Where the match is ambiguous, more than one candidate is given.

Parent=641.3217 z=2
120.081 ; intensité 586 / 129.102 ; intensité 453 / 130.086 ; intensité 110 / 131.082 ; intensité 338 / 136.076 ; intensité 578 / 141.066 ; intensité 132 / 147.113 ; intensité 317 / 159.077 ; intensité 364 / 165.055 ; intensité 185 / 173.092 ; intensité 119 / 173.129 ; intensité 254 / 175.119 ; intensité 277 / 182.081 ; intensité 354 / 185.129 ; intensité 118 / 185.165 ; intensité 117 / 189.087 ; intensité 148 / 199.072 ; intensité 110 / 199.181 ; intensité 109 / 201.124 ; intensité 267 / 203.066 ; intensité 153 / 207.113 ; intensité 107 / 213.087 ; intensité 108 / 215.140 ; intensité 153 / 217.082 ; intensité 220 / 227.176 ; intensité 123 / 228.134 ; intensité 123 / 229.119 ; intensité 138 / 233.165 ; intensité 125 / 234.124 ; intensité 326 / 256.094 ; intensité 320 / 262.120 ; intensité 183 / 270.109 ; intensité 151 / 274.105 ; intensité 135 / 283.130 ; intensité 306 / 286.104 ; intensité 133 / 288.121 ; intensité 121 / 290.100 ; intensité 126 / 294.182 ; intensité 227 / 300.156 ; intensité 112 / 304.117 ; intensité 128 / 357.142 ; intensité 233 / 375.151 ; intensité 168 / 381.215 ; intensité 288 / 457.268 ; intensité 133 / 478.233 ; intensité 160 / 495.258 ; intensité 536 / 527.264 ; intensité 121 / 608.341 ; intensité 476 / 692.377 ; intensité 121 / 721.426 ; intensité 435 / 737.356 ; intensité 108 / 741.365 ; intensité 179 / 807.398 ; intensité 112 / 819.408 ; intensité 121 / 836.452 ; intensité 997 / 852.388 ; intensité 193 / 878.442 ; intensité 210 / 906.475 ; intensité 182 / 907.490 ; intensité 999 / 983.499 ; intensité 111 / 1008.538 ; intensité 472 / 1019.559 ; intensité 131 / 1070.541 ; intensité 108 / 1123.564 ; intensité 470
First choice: ASN[Deamidated]TADLLNSFK 0.99
Mods: deamidation on N3; Calculated mass: 1280.6248 Da; Error: +3.1 ppm; Intensity explained: 67%; Cleavages seen: 10 of 11; Precursor neutral mass: 1280.629 Da; Order taken from the database: A1-S2
Peaks accounted for: 120.081 -> imm. F | 129.102 -> y1-H2O | 130.086 -> y1-NH3 | 131.082 -> a2 | 141.066 -> b2-H2O | 147.113 -> y1 | 159.077 -> b2 | 173.092 -> internal TA | 189.087 -> internal N[Deamidated]T-CO | 199.072 -> internal N[Deamidated]T-H2O | 199.181 -> internal LL-CO | 201.124 -> internal DL-CO | 203.066 -> internal SN[Deamidated] | 217.082 -> internal N[Deamidated]T | 227.176 -> internal LL | 228.134 -> internal LN | 229.119 -> internal DL | 256.094 -> b3-H2O | 270.109 -> internal N[Deamidated]TA-H2O | 274.105 -> b3 | 286.104 -> internal SN[Deamidated]T-H2O | 288.121 -> internal N[Deamidated]TA | 294.182 -> y2 | 300.156 -> internal ADL | 304.117 -> internal SN[Deamidated]T | 357.142 -> b4-H2O | 375.151 -> b4 | 381.215 -> y3 | 478.233 -> y4-NH3 | 495.258 -> y4 | 608.341 -> y5 | 721.426 -> y6 | 836.452 -> y7 | 907.490 -> y8 | 1008.538 -> y9 | 1123.564 -> y10

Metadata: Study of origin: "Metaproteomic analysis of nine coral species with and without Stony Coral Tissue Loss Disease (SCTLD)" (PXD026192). The sample: organism: Pseudodiploria clivosa; material: coral nubbin (tissue with skeleton). The protein sample was treated with trypsin for digestion. Mass spectrometer: Orbitrap Fusion Lumos.